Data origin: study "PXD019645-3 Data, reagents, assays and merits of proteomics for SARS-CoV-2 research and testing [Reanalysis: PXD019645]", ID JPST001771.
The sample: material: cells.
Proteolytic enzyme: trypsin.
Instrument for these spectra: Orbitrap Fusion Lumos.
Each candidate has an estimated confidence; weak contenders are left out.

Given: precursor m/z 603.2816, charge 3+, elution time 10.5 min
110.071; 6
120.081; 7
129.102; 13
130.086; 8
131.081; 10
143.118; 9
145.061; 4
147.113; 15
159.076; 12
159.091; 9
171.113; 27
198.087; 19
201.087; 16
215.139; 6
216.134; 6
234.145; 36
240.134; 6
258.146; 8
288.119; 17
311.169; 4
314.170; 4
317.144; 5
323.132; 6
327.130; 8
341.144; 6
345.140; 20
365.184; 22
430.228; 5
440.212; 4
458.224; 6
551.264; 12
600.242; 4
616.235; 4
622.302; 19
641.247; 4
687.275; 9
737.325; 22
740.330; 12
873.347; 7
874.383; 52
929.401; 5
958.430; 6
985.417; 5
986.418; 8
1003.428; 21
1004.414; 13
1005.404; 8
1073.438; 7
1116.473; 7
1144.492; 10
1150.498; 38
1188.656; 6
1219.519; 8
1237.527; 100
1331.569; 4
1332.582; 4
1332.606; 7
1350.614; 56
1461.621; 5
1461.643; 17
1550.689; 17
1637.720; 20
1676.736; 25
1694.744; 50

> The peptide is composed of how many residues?
Residues: 16.

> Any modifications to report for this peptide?
No, none.

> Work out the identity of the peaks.
y1 +K at 147.11 | y2 +S at 234.15 | y3 +M at 365.18 | y4 +W at 551.26 | y5 +A at 622.30 | y6 +D at 737.33 | y7 +H at 874.38 | y8 +E at 1003.43 | y9 +F at 1150.50 | y10 +S at 1237.53 | y11 +L at 1350.61 | y12^2 +E at 740.33 | y13 +A at 1550.69 | y14 +S at 1637.72 | y15 +G at 1694.74 | b2 +IG at 171.11 | b3 +S at 258.15 | b5 +AE at 458.22 | y1-H2O at 129.10 | y1-NH3 at 130.09 | y2-H2O at 216.13 | y8-H2O at 985.42 | y10-H2O at 1219.52 | y11-H2O at 1332.61 | y12-H2O at 1461.64 | y15-H2O at 1676.74 | b3-H2O at 240.13 | b4-H2O at 311.17 | b5-H2O at 440.21 | a2 at 143.12 | a5 at 430.23 | internal SA-CO at 131.08 | internal GS at 145.06 | internal SA at 159.08 | internal AE at 201.09 | internal SAE at 288.12 | internal AEL at 314.17 | internal GSAE at 345.14 | immonium H at 110.07 | immonium F at 120.08 | immonium W at 159.09

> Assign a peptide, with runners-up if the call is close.
1) IGSAELSFEHDAWMSK - 99%

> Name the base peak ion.
m/z 1237.527 is due to y10, that is, the last 10 residues (SFEHDAWMSK), charge 1+.

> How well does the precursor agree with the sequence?
m/z calculated: 603.2822. Resulting error: -0.9 ppm.

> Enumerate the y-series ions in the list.
y1, y2, y3, y4, y5, y6, y7, y8, y9, y10, y11, y12, y13, y14 and y15.

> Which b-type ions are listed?
b2, b3 and b5.